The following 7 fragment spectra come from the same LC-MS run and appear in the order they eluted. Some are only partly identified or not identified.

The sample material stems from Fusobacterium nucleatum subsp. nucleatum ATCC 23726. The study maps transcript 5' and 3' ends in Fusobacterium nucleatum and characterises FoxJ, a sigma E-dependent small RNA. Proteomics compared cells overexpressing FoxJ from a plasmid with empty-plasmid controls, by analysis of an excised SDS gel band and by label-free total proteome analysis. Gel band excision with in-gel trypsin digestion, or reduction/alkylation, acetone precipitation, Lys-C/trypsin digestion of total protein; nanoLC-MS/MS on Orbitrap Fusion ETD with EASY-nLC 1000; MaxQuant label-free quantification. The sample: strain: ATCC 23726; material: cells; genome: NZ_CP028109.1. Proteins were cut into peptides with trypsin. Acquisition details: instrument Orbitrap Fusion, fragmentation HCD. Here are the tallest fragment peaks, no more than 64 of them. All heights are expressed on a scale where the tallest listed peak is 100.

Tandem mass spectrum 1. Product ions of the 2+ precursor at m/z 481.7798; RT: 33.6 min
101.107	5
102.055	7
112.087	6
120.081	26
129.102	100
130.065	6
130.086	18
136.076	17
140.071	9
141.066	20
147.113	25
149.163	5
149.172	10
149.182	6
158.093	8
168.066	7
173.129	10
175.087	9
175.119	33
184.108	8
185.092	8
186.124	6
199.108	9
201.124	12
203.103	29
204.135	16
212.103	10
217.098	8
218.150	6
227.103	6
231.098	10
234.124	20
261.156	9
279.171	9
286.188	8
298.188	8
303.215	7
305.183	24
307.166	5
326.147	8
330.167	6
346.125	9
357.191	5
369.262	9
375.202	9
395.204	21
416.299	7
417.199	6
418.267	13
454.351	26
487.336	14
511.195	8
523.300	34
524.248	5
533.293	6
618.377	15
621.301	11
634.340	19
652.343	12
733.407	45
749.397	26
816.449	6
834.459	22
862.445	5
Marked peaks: 147.113 [y1 +K]; 204.135 [y2 +G]; 305.183 [y3 +T]; 418.267 [y4 +L]; 533.293 [y5 +D]; 634.340 [y6 +T]; 733.407 [y7 +V]; 834.459 [y8 +T]; 816.449 [b8]; 129.102 [y1-H2O]; 130.086 [y1-NH3]; 186.124 [y2-H2O]; 201.124 [y4-NH3++]; 101.107 [a1]; 330.167 [int TDL]; 417.199 [int TVTD]
Call: KTVTDLTGK [confident, 99%]

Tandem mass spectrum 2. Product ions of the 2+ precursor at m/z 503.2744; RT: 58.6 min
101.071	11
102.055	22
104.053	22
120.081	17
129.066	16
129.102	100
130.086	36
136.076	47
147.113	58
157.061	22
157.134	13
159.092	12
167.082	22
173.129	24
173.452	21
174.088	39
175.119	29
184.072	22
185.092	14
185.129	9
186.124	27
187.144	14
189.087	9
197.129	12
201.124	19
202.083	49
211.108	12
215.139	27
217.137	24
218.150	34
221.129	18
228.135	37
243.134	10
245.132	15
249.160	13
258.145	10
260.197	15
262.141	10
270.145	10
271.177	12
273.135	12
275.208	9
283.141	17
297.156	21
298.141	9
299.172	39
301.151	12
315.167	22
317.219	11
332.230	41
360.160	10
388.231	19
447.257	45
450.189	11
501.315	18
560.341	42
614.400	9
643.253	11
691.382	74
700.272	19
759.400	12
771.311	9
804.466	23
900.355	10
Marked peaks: 147.113 [y1 +K]; 275.208 [y2 +K]; 332.230 [y3 +G]; 447.257 [y4 +D]; 560.341 [y5 +L]; 691.382 [y6 +M]; 804.466 [y7 +I]; 202.083 [b2 +NS]; 315.167 [b3 +I]; 129.102 [y1-H2O]; 130.086 [y1-NH3]; 184.072 [b2-H2O]; 297.156 [b3-H2O]; 298.141 [b3-NH3]; 174.088 [a2]; 301.151 [int DGK]; 360.160 [int MLD]; 104.053 [imm. M]
Call: NSIMLDGKK [confident, 99%]

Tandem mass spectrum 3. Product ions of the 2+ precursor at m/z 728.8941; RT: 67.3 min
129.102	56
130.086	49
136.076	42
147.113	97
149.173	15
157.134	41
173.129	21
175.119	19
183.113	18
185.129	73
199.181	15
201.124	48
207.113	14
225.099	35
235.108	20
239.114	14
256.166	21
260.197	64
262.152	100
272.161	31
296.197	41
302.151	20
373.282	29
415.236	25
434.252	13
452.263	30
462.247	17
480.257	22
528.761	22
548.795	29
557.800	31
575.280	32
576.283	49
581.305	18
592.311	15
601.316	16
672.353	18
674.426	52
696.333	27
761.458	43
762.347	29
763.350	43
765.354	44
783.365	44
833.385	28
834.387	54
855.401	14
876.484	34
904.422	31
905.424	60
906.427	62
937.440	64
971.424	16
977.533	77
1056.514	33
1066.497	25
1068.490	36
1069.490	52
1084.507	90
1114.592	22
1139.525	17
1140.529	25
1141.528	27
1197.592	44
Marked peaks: 147.113 [y1 +K]; 260.197 [y2 +I]; 373.282 [y3 +L]; 674.426 [y6 +PGF]; 761.458 [y7 +S]; 876.484 [y8 +D]; 977.533 [y9 +T]; 1114.592 [y10 +H]; 557.800 [y10++]; 601.316 [y11++ +S]; 672.353 [y13++ +AA]; 185.129 [b2 +IA]; 256.166 [b3 +A]; 480.257 [b5 +SH]; 581.305 [b6 +T]; 696.333 [b7 +D]; 783.365 [b8 +S]; 937.440 [b10 +PG]; 1084.507 [b11 +F]; 1197.592 [b12 +L]; 129.102 [y1-H2O]; 130.086 [y1-NH3]; 548.795 [y10-H2O++]; 592.311 [y11-H2O++]; 462.247 [b5-H2O]; 765.354 [b8-H2O]; 1066.497 [b11-H2O]; 157.134 [a2]; 452.263 [a5]; 1056.514 [a11]; 225.099 [int SH]; 239.114 [int HT]; 302.151 [int PGF]; 415.236 [int PGFL]
Call: IAASHTDSPGFLIK [confident, 99%]

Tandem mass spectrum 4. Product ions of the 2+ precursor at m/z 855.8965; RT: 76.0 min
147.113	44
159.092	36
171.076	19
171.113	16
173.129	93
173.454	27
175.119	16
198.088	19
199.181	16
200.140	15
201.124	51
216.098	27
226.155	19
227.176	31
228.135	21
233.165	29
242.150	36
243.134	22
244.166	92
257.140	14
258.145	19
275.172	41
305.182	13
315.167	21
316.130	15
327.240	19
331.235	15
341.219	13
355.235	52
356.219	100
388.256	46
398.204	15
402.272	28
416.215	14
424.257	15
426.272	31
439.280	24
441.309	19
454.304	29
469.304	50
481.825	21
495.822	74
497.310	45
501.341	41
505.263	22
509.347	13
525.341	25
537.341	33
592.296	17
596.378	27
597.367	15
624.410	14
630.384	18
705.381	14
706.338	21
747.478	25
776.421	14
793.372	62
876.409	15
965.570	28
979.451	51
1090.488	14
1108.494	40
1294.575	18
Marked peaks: 147.113 [y1 +K]; 505.263 [y4 +TQE]; 592.296 [y5 +S]; 706.338 [y6 +N]; 793.372 [y7 +S]; 979.451 [y8 +W]; 1108.494 [y9 +E]; 1294.575 [y10 +W]; 201.124 [b2 +SI]; 315.167 [b3 +N]; 416.215 [b4 +T]; 258.145 [y2-H2O]; 1090.488 [y9-H2O]; 398.204 [b4-H2O]; 173.129 [a2]; 159.092 [imm. W]
Call: SINTWEWSNSTQEK as its M+1 isotope [confident, 99%]

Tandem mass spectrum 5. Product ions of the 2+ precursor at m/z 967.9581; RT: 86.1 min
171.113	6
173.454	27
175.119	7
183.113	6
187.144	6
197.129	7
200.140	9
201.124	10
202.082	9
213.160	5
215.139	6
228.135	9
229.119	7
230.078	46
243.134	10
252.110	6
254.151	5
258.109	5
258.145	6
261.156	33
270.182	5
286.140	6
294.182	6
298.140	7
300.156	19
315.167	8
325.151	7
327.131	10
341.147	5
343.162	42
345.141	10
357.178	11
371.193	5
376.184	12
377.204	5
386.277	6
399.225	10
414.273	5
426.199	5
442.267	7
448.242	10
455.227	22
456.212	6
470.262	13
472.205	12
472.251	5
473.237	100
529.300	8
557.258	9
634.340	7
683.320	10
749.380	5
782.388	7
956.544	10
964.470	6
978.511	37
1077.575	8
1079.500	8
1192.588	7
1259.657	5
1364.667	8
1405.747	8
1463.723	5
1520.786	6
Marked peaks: 261.156 [y2 +NK]; 376.184 [y3 +N[Deamidated]]; 473.237 [y4 +P]; 230.078 [b2 +ND]; 343.162 [b3 +I]; 472.205 [b4 +E]; 455.227 [y4-H2O]; 456.212 [y4-NH3]; 325.151 [b3-H2O]; 202.082 [a2]; 315.167 [a3]; 327.131 [int PN[Deamidated]N]
Call: NDIEFSTVDVDNIPN[Deamidated]NK [leaning, 75%]

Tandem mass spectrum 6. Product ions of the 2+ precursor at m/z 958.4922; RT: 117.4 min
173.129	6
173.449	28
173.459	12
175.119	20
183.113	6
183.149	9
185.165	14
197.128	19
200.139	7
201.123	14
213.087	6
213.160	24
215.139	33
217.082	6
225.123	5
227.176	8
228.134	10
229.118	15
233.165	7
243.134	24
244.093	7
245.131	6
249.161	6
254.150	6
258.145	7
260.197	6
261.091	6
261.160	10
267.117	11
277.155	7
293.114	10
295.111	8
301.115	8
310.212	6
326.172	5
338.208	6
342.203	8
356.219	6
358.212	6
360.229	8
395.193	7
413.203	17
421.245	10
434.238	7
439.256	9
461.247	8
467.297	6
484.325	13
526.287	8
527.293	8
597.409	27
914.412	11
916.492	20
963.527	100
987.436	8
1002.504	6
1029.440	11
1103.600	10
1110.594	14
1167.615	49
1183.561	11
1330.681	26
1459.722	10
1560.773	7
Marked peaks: 175.119 [y1 +R]; 484.325 [y4 +PVI]; 597.409 [y5 +I]; 963.527 [y9]; 1110.594 [y10 +F]; 1167.615 [y11 +G]; 1330.681 [y12 +Y]; 1459.722 [y13 +E]; 1560.773 [y14 +T]; 243.134 [b2 +EL]; 356.219 [b3 +L]; 467.297 [y4-NH3]; 225.123 [b2-H2O]; 338.208 [b3-H2O]; 439.256 [b4-H2O]; 215.139 [a2]; 185.165 [int VI-CO]; 197.128 [int PV]; 201.123 [int DI-CO]; 213.160 [int VI]; 227.176 [int LL]; 229.118 [int DI]; 245.131 [int FP]; 293.114 [int EY]; 310.212 [int IPV]; 326.172 [int DIP]
Call: ELLTEYGFPGD[Dehydrated]DIPVIR [tentative, 45%] / ELLTEYGFPGDD[Dehydrated]IPVIR [tentative, 45%]
Same sequence; the site is what is uncertain.

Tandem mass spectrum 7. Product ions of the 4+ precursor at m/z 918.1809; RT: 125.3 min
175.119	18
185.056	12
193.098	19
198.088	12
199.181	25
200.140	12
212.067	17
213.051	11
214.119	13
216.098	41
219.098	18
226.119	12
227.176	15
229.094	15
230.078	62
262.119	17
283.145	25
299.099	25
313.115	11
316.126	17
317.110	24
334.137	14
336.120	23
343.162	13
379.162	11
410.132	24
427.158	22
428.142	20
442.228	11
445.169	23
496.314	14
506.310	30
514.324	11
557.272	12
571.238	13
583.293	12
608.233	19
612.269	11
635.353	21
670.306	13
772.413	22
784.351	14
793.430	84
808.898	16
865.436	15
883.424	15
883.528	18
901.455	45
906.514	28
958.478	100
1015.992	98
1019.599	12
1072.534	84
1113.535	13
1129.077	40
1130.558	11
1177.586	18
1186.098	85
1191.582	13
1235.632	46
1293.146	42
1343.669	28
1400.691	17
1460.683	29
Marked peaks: 175.119 [y1 +R]; 506.310 [y4 +AFI]; 635.353 [y5 +E]; 772.413 [y6 +H]; 901.455 [y7 +E]; 1113.535 [y9 +PD]; 557.272 [y9++]; 1460.683 [y12 +PYS]; 808.898 [y13++ +R]; 865.436 [y14++ +L]; 958.478 [y15++ +W]; 1015.992 [y16++ +D]; 1072.534 [y17++ +I]; 1129.077 [y18++ +L]; 1186.098 [y19++ +N]; 1235.632 [y20++ +V]; 1293.146 [y21++ +D]; 1343.669 [y22++ +T]; 1400.691 [y23++ +N]; 230.078 [b2 +DN]; 317.110 [b3 +S]; 445.169 [b4 +Q]; 608.233 [b5 +Y]; 442.228 [y7-H2O++]; 1177.586 [y19-NH3++]; 212.067 [b2-H2O]; 213.051 [b2-NH3]; 299.099 [b3-H2O]; 427.158 [b4-H2O]; 428.142 [b4-NH3]; 198.088 [int SQ-H2O]; 199.181 [int LI-CO]; 214.119 [int VN]; 216.098 [int SQ]; 227.176 [int LI]; 229.094 [int NN]; 262.119 [int FN]; 379.162 [int SQY]
Call: DNSQYFNNTDVNLIDWLRPYSPDEHEAFIR as its M+1 isotope [leaning, 75%] / DNSQYFN[Deamidated]NTDVNLIDWLRPYSPDEHEAFIR [doubtful, 20%]
A deamidated peptide is hard to tell from a heavier isotope of the unmodified one.